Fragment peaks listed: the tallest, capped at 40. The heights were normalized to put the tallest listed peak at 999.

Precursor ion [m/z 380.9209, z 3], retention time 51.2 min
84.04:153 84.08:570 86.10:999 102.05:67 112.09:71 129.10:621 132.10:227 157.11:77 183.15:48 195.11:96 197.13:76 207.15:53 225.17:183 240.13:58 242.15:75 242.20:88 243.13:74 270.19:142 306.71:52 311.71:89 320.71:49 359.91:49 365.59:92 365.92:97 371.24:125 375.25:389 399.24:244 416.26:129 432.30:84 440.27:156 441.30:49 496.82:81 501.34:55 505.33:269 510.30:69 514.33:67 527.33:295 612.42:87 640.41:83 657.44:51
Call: RLEKIKIQL
Confidence: 0.98
Could also be: none
Precursor mass error: +1.6 ppm
Matched intensity: 70%
Bonds covered: 6 of 8
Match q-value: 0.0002
Order not fixed by the main ion series: R1-L2, K6-I7
Peak assignments: 86.10: imm L/I, 84.08: imm K-NH3, 375.25: precursor-NH3 3+, 527.33: b4, 505.33: b8 2+, 399.24: b3, 132.10: y1, 84.04: imm E-H2O, 270.19: b2, 371.24: a3, 311.71: b5-H2O 2+, 242.20: a2, 612.42: a5, 432.30: b7-H2O 2+, 640.41: b5, 496.82: b8-NH3 2+, 242.15: y2-H2O, 243.13: y2-NH3, 112.09: imm R-NH3, 510.30: b4-NH3, 102.05: imm E, 501.34: y4, 441.30: b7 2+, 320.71: b5 2+

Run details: The biological material was derived from Homo sapiens. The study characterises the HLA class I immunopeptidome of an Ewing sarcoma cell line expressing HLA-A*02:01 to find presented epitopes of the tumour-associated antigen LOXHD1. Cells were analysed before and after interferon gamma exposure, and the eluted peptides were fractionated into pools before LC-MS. The sample: run type: fraction series; strain: SK-N-MC expressing HLA-A*02:01; material: cells; health: Ewing sarcoma; treatment: interferon gamma; dose: 100 IU/mL; time: 24 h; extract: HLA class I peptides (bb7.2 immunoprecipitation); fraction: 2. The experiment did not involve protease digestion of the sample. Instrument and fragmentation method: Orbitrap Fusion, HCD.